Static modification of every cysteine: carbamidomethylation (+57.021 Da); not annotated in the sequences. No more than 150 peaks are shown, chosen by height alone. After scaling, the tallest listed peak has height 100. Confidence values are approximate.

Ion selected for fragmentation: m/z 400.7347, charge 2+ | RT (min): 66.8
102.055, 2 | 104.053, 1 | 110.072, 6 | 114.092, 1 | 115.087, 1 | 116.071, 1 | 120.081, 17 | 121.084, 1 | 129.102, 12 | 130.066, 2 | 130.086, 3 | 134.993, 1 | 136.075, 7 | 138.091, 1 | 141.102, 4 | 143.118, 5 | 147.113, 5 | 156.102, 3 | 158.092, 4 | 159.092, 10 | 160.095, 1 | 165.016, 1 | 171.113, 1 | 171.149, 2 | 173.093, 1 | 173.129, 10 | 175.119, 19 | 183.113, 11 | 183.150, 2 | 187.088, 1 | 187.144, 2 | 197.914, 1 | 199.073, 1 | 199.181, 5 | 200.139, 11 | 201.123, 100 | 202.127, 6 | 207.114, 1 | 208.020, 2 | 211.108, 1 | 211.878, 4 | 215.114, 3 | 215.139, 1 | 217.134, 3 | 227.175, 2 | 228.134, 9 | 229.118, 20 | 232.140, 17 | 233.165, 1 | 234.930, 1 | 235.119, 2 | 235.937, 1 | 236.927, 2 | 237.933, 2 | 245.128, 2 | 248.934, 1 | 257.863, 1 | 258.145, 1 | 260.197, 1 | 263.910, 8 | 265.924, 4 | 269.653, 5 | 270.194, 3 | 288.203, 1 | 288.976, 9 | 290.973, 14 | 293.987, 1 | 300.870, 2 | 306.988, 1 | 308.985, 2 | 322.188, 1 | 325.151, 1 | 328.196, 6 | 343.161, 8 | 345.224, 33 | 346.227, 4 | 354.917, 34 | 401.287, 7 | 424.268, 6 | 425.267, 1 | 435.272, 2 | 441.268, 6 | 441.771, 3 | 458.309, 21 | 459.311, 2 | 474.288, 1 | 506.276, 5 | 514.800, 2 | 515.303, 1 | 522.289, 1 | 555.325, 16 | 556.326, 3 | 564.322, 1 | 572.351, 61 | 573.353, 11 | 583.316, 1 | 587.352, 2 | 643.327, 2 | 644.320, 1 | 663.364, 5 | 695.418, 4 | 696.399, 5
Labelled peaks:
* 175.119 = y1
* 232.140 = y2
* 345.224 = y3
* 458.309 = y4
* 572.351 = y5
* 229.118 = b2
* 343.161 = b3
* 158.092 = y1-NH3
* 215.114 = y2-NH3
* 328.196 = y3-NH3
* 555.325 = y5-NH3
* 211.108 = b2-H2O
* 325.151 = b3-H2O
* 201.123 = a2
* 143.118 = LG-CO internal
* 171.113 = LG internal
* 199.181 = IL-CO internal
* 200.139 = LN-CO internal
* 227.175 = IL internal
* 228.134 = LN internal
* 202.127 = a2 13C
* 346.227 = y3 13C
* 459.311 = y4 13C
* 556.326 = y5-NH3 13C
* 573.353 = y5 13C
Sequence: DLNILGR (very strong, 99%)
Monoisotopic mass: 799.4552 Da | Share of listed intensity explained: 57% | Backbone bonds with an ion: 5 of 6 | Precursor neutral mass: 799.455 Da | Order not fixed by the main ion series: D1-L2

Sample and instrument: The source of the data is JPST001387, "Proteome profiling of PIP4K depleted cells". Origin (species): Homo sapiens. The sample: strain: U2OS; material: cells. The protein sample was treated with trypsin for digestion. Instrument | Q Exactive.